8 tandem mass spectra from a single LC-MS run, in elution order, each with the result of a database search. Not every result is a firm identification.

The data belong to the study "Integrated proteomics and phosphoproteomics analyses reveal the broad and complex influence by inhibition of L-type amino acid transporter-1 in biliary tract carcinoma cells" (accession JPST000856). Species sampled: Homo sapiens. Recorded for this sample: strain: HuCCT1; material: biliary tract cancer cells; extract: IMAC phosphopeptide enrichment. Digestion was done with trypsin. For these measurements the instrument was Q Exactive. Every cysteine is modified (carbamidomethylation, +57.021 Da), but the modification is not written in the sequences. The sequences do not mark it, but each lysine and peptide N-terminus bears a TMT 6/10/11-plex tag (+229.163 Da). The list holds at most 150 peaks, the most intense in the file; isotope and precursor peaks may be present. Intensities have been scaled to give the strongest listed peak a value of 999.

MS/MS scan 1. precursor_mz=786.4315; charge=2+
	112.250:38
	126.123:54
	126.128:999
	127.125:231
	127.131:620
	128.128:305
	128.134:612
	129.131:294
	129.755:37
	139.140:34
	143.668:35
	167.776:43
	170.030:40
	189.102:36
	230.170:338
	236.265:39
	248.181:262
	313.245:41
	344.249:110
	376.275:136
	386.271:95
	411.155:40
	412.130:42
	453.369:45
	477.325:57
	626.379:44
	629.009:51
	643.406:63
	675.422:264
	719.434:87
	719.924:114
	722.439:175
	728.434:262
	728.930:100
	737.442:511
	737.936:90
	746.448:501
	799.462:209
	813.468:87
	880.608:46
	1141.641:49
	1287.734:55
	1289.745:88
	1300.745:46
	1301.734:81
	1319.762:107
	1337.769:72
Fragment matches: 376.275: y1 +K, 477.325: y2 +T, 675.422: y4 +PT, 386.271: b1 +R, 643.406: b4 +VSA, 626.379: b4-NH3, 799.462: b6-H3PO4, 737.442: precursor-H3PO4++, 230.170: cleaved tag, 126.123: reporter, 126.128: reporter, 127.125: reporter, 127.131: reporter, 128.128: reporter, 128.134: reporter, 129.131: reporter
Possible sequences:
  RVSASS(ph)PTTK, probable, 95%

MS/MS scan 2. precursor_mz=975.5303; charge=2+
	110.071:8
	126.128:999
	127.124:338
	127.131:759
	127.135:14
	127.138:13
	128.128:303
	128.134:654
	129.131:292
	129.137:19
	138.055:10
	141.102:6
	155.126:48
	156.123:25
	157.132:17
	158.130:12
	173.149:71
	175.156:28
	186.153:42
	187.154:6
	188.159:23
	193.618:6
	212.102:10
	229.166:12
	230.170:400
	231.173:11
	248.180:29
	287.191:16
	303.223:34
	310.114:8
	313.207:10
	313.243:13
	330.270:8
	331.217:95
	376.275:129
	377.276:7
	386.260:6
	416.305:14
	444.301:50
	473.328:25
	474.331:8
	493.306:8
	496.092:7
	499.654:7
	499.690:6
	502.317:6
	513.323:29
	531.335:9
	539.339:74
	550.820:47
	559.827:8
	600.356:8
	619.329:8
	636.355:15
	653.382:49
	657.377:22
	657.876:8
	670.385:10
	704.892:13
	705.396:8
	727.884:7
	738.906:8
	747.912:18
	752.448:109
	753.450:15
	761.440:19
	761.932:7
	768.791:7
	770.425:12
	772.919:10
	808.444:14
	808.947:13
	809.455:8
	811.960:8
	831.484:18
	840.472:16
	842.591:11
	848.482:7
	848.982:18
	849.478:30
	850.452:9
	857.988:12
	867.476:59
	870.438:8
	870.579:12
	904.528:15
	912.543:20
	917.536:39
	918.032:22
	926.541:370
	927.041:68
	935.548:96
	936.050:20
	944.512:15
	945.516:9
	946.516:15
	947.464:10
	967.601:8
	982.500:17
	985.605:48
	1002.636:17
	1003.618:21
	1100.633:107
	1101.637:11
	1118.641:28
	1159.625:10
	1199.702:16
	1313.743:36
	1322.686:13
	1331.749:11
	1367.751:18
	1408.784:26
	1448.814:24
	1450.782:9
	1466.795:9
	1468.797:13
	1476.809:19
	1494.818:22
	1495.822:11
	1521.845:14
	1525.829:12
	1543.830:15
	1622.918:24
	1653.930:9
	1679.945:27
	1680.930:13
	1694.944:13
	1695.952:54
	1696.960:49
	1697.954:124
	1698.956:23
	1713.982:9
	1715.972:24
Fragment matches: 376.275: y1 +K, 539.339: y2 +Y, 653.382: y3 +N, 752.448: y4 +V, 867.476: y5 +D, 982.500: y6 +D, 670.385: y7++ +K, 331.217: b1 +T, 444.301: b2 +L, 636.355: y3-NH3, 850.452: y5-NH3, 1408.784: y8-H3PO4, 704.892: y8-H3PO4++, 761.440: y9-H3PO4++, 513.323: b3-H3PO4, 870.579: b4-H3PO4, 985.605: b5-H3PO4, 493.306: b5-H3PO4++, 1100.633: b6-H3PO4, 550.820: b6-H3PO4++, 1199.702: b7-H3PO4, 600.356: b7-H3PO4++, 1313.743: b8-H3PO4, 657.377: b8-H3PO4++, 1476.809: b9-H3PO4, 738.906: b9-H3PO4++, 303.223: a1, 416.305: a2, 926.541: precursor-H3PO4++, 230.170: cleaved tag, 126.128: reporter, 127.124: reporter, 127.131: reporter, 127.135: reporter, 127.138: reporter, 128.128: reporter, 128.134: reporter, 129.131: reporter, 129.137: reporter, 231.173: cleaved tag isotope, 377.276: y1 isotope, 657.876: b8-H3PO4++ isotope, 705.396: y8-H3PO4++ isotope, 753.450: y4 isotope, 927.041: precursor-H3PO4++ isotope, 1101.637: b6-H3PO4 isotope
Possible sequences:
  TLS(ph)KDDVNYK, secure, 99%

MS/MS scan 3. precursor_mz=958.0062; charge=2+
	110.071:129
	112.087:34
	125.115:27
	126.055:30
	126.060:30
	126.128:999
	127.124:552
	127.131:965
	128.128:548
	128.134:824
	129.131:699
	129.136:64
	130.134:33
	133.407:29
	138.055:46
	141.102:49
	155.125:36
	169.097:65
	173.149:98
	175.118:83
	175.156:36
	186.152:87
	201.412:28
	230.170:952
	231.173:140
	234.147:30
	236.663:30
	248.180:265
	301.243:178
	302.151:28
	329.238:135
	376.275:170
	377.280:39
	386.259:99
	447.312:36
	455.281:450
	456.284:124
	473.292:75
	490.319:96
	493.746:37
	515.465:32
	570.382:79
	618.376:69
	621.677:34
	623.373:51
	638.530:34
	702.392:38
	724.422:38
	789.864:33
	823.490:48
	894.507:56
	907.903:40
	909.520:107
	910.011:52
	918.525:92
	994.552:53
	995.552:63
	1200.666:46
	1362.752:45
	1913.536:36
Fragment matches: 376.275: y1 +K, 490.319: y2 +N, 618.376: y3 +Q, 994.552: y6 +TFQ, 1362.752: y10, 329.238: b1 +V, 386.259: b2 +G, 473.292: y2-NH3, 455.281: b3-H3PO4, 623.373: b5-H3PO4, 724.422: b6-H3PO4, 823.490: b7-H3PO4, 301.243: a1, 230.170: cleaved tag, 126.128: reporter, 127.124: reporter, 127.131: reporter, 128.128: reporter, 128.134: reporter, 129.131: reporter, 129.136: reporter, 130.134: reporter, 231.173: cleaved tag isotope, 377.280: y1 isotope, 456.284: b3-H3PO4 isotope, 995.552: y6 isotope
Possible sequences:
  VGS(ph)PATVTFQQNK, secure, 99%

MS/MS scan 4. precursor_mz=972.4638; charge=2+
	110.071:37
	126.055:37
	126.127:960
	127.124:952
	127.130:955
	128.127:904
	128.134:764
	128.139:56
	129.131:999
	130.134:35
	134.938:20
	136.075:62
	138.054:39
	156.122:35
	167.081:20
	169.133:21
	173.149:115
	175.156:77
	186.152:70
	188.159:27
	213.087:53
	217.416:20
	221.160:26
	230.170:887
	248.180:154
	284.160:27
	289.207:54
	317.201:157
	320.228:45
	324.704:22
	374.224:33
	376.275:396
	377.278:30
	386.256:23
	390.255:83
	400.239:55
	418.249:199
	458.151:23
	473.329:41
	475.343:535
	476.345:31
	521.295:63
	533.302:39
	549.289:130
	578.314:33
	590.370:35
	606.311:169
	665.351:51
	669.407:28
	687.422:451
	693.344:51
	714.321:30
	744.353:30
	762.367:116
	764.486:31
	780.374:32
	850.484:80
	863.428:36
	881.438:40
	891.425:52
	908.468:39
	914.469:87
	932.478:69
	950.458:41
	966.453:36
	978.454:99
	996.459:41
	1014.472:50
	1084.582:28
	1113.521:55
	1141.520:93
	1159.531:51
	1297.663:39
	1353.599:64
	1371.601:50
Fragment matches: 376.275: y1 +K, 475.343: y2 +V, 590.370: y3 +D, 687.422: y4 +P, 850.484: y5 +Y, 1084.582: y7 +FS, 317.201: b1 +S, 418.249: b2 +T, 549.289: b3 +M, 606.311: b4 +G, 693.344: b5 +S, 669.407: y4-H2O, 1297.663: y10-H3PO4, 400.239: b2-H2O, 762.367: b6-H3PO4, 996.459: b8-H3PO4, 1159.531: b9-H3PO4, 1371.601: b11-H3PO4, 289.207: a1, 390.255: a2, 521.295: a3, 578.314: a4, 665.351: a5, 213.087: int. PD, 136.075: imm Y, 230.170: cleaved tag, 126.127: reporter, 127.124: reporter, 127.130: reporter, 128.127: reporter, 128.134: reporter, 128.139: reporter, 129.131: reporter, 130.134: reporter, 377.278: y1 isotope, 476.345: y2 isotope
Possible sequences:
  STMGSS(ph)FSYPDVK, uncertain, 55%
  STMGSSFS(ph)YPDVK, uncertain, 45%

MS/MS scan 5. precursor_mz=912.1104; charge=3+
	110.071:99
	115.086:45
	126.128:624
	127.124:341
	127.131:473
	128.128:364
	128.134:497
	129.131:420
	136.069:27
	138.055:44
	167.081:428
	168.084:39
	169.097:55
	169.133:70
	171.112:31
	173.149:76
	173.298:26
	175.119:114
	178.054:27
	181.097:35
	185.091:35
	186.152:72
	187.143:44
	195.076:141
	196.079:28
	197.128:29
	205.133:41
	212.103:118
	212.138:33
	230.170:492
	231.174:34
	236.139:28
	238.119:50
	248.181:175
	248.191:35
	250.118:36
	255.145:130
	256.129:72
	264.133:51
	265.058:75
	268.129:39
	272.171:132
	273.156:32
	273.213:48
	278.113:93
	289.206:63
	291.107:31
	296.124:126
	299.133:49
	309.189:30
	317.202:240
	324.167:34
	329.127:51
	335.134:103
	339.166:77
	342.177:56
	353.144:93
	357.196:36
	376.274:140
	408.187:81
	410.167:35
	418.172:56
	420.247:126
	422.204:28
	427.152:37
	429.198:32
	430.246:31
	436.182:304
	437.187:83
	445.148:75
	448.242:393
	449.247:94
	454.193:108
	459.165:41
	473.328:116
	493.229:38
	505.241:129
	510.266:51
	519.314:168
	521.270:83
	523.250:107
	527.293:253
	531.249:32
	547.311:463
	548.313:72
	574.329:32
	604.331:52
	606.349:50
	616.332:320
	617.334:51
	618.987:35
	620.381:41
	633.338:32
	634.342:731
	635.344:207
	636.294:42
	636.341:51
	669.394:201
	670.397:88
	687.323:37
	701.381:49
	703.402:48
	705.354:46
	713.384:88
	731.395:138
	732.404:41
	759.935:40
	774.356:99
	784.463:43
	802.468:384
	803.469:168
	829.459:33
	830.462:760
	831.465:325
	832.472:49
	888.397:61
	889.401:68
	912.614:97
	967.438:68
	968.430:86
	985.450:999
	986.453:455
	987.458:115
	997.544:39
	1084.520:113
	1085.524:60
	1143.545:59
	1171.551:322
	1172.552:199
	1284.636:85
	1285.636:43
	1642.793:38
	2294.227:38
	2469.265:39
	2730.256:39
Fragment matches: 175.119: y1 +R, 272.171: y2 +P, 527.293: y5 +PAS, 687.323: y6 +C, 774.356: y7 +S, 888.397: y8 +N, 985.450: y9 +P, 493.229: y9++, 1084.520: y10 +V, 1171.551: y11 +S, 1284.636: y12 +I, 317.202: b1 +S, 448.242: b2 +M, 547.311: b3 +V, 634.342: b4 +S, 731.395: b5 +P, 830.462: b6 +V, 255.145: y2-NH3, 342.177: y3-NH3, 510.266: y5-NH3, 967.438: y9-H2O, 968.430: y9-NH3, 616.332: b4-H2O, 713.384: b5-H2O, 289.206: a1, 420.247: a2, 519.314: a3, 606.349: a4, 703.402: a5, 802.468: a6, 167.081: int. SP-H2O, 169.097: int. PA, 169.133: int. PV-CO, 185.091: int. SP, 197.128: int. PV, 212.103: int. PN, 238.119: int. PTG-H2O, 256.129: int. PTG, 265.058: int. PS(ph), 299.133: int. PNS, 329.127: int. CPA, 459.165: int. PNSC, 230.170: cleaved tag, 126.128: reporter, 127.124: reporter, 127.131: reporter, 128.128: reporter, 128.134: reporter, 129.131: reporter, 168.084: int. SP-H2O isotope, 231.174: cleaved tag isotope, 449.247: b2 isotope, 548.313: b3 isotope, 617.334: b4-H2O isotope, 635.344: b4 isotope, 732.404: b5 isotope, 803.469: a6 isotope, 831.465: b6 isotope, 832.472: b6 2nd isotope, 889.401: y8 isotope, 986.453: y9 isotope, 987.458: y9 2nd isotope, 1085.524: y10 isotope, 1172.552: y11 isotope, 1285.636: y12 isotope
Possible sequences:
  SMVSPVPS(ph)PTGTISVPNSCPASPR, probable, 85%
  SMVSPVPSPTGT(ph)ISVPNSCPASPR, outside chance, 5%
  SMVSPVPSPT(ph)GTISVPNSCPASPR, outside chance, 5%

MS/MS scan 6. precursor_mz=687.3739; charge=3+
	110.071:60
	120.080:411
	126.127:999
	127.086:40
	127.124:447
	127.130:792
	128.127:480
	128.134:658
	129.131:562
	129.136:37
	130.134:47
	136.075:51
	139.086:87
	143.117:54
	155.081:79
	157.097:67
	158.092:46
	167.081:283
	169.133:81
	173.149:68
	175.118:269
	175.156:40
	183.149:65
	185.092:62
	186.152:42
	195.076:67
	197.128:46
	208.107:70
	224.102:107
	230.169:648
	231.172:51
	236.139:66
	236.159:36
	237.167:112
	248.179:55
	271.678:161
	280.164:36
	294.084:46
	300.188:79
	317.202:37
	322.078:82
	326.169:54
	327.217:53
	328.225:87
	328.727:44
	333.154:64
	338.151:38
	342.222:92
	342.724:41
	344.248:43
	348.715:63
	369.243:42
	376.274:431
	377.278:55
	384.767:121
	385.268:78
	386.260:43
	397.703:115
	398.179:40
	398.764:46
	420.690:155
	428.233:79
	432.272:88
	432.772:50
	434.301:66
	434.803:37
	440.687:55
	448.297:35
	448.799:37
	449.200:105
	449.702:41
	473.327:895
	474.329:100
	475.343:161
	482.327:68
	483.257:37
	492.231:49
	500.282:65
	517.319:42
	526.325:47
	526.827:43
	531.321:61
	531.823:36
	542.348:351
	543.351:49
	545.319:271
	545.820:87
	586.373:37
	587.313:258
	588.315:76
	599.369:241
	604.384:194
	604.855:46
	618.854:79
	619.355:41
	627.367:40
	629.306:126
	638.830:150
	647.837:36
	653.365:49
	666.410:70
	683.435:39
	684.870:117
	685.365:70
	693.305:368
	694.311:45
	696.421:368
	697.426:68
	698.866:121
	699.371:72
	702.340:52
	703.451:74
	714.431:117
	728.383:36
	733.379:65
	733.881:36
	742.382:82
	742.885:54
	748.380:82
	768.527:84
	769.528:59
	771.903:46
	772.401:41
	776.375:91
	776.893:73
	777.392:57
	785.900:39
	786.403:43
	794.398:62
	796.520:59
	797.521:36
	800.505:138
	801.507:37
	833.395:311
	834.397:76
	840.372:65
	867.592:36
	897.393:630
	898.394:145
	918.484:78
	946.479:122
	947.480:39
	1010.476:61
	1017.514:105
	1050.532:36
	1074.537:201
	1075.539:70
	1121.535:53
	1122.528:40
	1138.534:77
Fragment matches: 175.118: y1 +R, 500.282: y4 +PLD, 587.313: y5 +S, 683.435: b4, 342.222: b4++, 796.520: b5 +I, 398.764: b5++, 448.297: b6++ +V, 158.092: y1-NH3, 483.257: y4-NH3, 482.327: b2-NH3, 666.410: b4-NH3, 526.325: b8-H3PO4++, 768.527: a5, 230.169: cleaved tag, 126.127: reporter, 127.124: reporter, 127.130: reporter, 128.127: reporter, 128.134: reporter, 129.131: reporter, 129.136: reporter, 130.134: reporter, 231.172: cleaved tag isotope, 342.724: b4++ isotope, 448.799: b6++ isotope, 526.827: b8-H3PO4++ isotope, 588.315: y5 isotope, 769.528: a5 isotope, 797.521: b5 isotope
Possible sequences:
  RIPSIVSS(ph)PLNSPLDR, uncertain, 60%
  RIPSIVS(ph)SPLNSPLDR, outside chance, 30%

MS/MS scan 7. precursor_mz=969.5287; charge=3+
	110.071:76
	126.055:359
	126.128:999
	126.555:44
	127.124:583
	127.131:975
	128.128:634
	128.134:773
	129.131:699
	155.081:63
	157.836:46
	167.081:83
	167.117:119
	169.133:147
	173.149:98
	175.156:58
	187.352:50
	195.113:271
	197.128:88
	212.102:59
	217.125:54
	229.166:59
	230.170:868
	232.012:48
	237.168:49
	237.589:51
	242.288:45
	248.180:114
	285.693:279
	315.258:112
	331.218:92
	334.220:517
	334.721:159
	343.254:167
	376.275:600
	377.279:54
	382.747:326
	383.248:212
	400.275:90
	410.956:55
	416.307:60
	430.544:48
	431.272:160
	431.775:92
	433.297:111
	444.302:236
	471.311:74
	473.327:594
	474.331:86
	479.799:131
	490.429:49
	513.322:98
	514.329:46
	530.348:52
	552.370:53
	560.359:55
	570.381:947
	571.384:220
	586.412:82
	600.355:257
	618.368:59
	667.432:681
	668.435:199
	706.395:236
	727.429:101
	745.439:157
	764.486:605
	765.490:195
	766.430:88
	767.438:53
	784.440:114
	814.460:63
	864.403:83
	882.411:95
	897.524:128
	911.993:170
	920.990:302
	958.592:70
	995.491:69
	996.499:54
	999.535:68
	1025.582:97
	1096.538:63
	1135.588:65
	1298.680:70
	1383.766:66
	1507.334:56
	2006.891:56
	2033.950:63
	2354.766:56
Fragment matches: 376.275: y1 +K, 473.327: y2 +P, 237.168: y2++, 570.381: y3 +P, 285.693: y3++, 667.432: y4 +P, 334.220: y4++, 764.486: y5 +P, 382.747: y5++, 431.272: y6++ +P, 958.592: y7 +P, 479.799: y7++, 331.218: b1 +T, 444.302: b2 +L, 882.411: b6, 995.491: b7 +L, 552.370: y3-H2O, 513.322: b3-H2O, 600.355: b4-H3PO4, 784.440: b6-H3PO4, 864.403: b6-H2O, 897.524: b7-H3PO4, 1025.582: b8-H3PO4, 1298.680: b11-H3PO4, 416.307: a2, 167.117: int. PP-CO, 169.133: int. PV-CO, 195.113: int. PP, 197.128: int. PV, 230.170: cleaved tag, 126.128: reporter, 127.124: reporter, 127.131: reporter, 128.128: reporter, 128.134: reporter, 129.131: reporter, 334.721: y4++ isotope, 377.279: y1 isotope, 383.248: y5++ isotope, 431.775: y6++ isotope, 474.331: y2 isotope, 514.329: b3-H2O isotope, 571.384: y3 isotope, 668.435: y4 isotope, 765.490: y5 isotope, 996.499: b7 isotope
Possible sequences:
  TLSS(ph)PSLQTDGIAATPVPPPPPPK, uncertain, 55%
  TLS(ph)SPSLQTDGIAATPVPPPPPPK, outside chance, 30%
  TLSSPS(ph)LQTDGIAATPVPPPPPPK, outside chance, 15%

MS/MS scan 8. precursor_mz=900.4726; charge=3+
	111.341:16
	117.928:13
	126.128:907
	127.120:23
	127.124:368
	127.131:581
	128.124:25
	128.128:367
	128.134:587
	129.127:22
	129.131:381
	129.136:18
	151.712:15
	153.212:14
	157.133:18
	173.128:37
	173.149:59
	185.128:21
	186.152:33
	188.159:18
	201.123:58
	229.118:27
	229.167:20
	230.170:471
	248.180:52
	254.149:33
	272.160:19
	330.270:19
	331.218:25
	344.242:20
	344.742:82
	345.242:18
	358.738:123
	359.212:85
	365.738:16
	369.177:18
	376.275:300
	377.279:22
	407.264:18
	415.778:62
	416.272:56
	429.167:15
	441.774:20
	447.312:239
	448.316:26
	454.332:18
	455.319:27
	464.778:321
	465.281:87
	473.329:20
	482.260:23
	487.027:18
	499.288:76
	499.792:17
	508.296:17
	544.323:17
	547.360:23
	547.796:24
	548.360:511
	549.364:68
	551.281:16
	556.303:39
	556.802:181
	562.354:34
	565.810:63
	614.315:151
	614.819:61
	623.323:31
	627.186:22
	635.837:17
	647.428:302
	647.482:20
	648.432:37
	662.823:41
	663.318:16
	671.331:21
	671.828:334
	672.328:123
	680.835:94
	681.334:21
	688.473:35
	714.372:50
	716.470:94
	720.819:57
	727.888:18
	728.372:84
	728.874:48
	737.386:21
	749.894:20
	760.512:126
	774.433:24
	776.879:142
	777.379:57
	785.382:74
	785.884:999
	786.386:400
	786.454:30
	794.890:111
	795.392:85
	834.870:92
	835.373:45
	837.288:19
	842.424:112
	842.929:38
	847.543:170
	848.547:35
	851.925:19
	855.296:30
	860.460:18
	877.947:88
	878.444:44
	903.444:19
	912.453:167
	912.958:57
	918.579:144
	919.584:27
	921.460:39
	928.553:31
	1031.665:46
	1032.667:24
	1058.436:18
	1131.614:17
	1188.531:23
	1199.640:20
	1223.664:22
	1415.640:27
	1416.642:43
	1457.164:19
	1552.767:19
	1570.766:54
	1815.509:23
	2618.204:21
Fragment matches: 376.275: y1 +K, 447.312: y2 +A, 548.360: y3 +T, 647.428: y4 +V, 760.512: y5 +L, 847.543: y6 +S, 918.579: y7 +A, 1031.665: y8 +I, 359.212: b1 +E, 716.470: b2 +K, 358.738: b2++, 407.264: b3++ +P, 928.553: b4 +D, 464.778: b4++, 720.819: b8++, 834.870: b10++ +LD, 499.288: b5-H3PO4++, 556.802: b6-H3PO4++, 614.315: b7-H3PO4++, 671.828: b8-H3PO4++, 728.372: b9-H3PO4++, 1570.766: b10-H3PO4, 785.884: b10-H3PO4++, 842.424: b11-H3PO4++, 877.947: b12-H3PO4++, 921.460: b13-H3PO4++, 331.218: a1, 688.473: a2, 157.133: int. IA-CO, 173.128: int. SL-CO, 185.128: int. IA, 201.123: int. SL, 229.118: int. DL, 254.149: int. IAS-H2O, 272.160: int. IAS, 455.319: int. KP, 230.170: cleaved tag, 126.128: reporter, 127.120: reporter, 127.124: reporter, 127.131: reporter, 128.124: reporter, 128.128: reporter, 128.134: reporter, 129.127: reporter, 129.131: reporter, 129.136: reporter, 377.279: y1 isotope, 448.316: y2 isotope, 465.281: b4++ isotope, 499.792: b5-H3PO4++ isotope, 549.364: y3 isotope, 614.819: b7-H3PO4++ isotope, 648.432: y4 isotope, 672.328: b8-H3PO4++ isotope, 728.874: b9-H3PO4++ isotope, 786.386: b10-H3PO4++ isotope, 835.373: b10++ isotope, 842.929: b11-H3PO4++ isotope, 848.547: y6 isotope, 878.444: b12-H3PO4++ isotope, 919.584: y7 isotope, 1032.667: y8 isotope
Possible sequences:
  EKPDS(ph)DDDLDIASLVTAK, secure, 99%